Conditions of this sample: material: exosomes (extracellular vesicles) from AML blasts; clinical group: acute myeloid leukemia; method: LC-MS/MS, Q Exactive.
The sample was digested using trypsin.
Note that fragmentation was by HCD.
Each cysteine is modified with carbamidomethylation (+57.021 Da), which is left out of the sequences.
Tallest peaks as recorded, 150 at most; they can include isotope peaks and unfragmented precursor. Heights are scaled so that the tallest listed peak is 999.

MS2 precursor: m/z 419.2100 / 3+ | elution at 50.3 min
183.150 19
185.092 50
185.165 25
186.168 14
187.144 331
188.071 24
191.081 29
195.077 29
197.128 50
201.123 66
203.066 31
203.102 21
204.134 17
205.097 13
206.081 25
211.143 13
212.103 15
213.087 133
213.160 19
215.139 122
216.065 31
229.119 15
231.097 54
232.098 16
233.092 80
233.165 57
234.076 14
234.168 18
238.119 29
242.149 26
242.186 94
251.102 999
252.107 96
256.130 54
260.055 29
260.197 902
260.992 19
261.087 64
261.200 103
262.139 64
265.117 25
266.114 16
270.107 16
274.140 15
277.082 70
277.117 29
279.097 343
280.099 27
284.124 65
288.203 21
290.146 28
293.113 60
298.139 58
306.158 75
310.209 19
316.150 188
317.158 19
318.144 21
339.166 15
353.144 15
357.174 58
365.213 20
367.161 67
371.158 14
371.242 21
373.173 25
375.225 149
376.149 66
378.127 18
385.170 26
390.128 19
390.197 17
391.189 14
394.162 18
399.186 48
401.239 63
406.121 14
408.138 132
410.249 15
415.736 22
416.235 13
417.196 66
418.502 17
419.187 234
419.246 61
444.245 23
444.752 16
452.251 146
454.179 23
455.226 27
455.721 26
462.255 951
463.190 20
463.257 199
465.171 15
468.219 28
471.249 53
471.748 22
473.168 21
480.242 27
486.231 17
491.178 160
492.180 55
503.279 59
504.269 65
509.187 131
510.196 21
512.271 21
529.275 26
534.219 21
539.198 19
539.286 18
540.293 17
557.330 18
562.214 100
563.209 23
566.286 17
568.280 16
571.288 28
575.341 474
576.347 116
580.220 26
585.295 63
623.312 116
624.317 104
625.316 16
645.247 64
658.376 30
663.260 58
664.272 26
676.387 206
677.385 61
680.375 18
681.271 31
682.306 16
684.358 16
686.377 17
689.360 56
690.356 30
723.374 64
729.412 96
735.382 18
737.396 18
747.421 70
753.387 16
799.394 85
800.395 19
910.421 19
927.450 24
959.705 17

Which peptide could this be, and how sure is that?
DYETATLSDIK
Posterior probability: 0.99

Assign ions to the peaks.
187.144 (internal TL-CO) | 197.128 (internal TL-H2O) | 201.123 (internal LS) | 203.066 (internal SD) | 203.102 (internal ET-CO) | 213.087 (internal ET-H2O) | 215.139 (internal TL) | 229.119 (internal DI) | 231.097 (internal ET) | 232.098 (internal ET isotope) | 242.186 (y2-H2O) | 251.102 (a2) | 252.107 (a2 isotope) | 256.130 (internal TAT-H2O) | 260.197 (y2) | 261.087 (b2-H2O) | 261.200 (y2 isotope) | 265.117 (internal YE-CO) | 274.140 (internal TAT) | 279.097 (b2) | 280.099 (b2 isotope) | 293.113 (internal YE) | 298.139 (internal LSD-H2O) | 316.150 (internal LSD) | 365.213 (y7-H2O++) | 375.225 (y3) | 376.149 (internal YET-H2O) | 390.128 (b3-H2O) | 394.162 (internal YET) | 408.138 (b3) | 415.736 (y8-H2O++) | 416.235 (y8-H2O++ isotope) | 417.196 (internal TLSD) | 444.245 (y4-H2O) | 462.255 (y4) | 463.257 (y4 isotope) | 491.178 (b4-H2O) | 492.180 (b4-H2O isotope) | 509.187 (b4) | 557.330 (y5-H2O) | 562.214 (b5-H2O) | 575.341 (y5) | 576.347 (y5 isotope) | 580.220 (b5) | 658.376 (y6-H2O) | 663.260 (b6-H2O) | 676.387 (y6) | 677.385 (y6 isotope) | 681.271 (b6) | 729.412 (y7-H2O) | 747.421 (y7)

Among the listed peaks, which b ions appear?
b2, b3, b4, b5 and b6.

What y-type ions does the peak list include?
y2, y3, y4, y5, y6 and y7.

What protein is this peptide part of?
Alpha-actinin-4 (ACTN4, O43707), residues 440 to 450.